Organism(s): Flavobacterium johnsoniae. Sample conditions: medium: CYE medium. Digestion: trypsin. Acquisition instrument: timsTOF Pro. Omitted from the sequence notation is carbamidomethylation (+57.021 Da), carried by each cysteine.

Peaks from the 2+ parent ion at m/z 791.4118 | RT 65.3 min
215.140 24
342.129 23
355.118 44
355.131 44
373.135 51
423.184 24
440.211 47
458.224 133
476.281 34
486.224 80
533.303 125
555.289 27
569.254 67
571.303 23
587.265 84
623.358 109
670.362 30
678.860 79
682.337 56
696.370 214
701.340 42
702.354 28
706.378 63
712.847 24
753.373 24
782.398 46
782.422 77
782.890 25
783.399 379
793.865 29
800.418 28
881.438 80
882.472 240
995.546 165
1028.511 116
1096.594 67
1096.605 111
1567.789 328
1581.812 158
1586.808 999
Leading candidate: EGADITLVSYGSTLR - 99%
Elemental formula: C68H112N18O25
Theoretical neutral mass: 1580.8046 Da
Precursor mass error: +2.8 ppm
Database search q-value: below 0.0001
Precursor neutral mass: 1580.809 Da
Order taken from the database: E1-D4, S12-R15
What each peak is:
476.28 → y4
533.30 → y5
696.37 → y6
783.40 → y7
882.47 → y8
995.55 → y9
1096.61 → y10
373.14 → b4
486.22 → b5
587.27 → b6
355.13 → b4-H2O
569.25 → b6-H2O
682.34 → b7-H2O
458.22 → a5
782.40 → parent-H2O²⁺
782.89 → parent-NH3²⁺
1581.81 → parent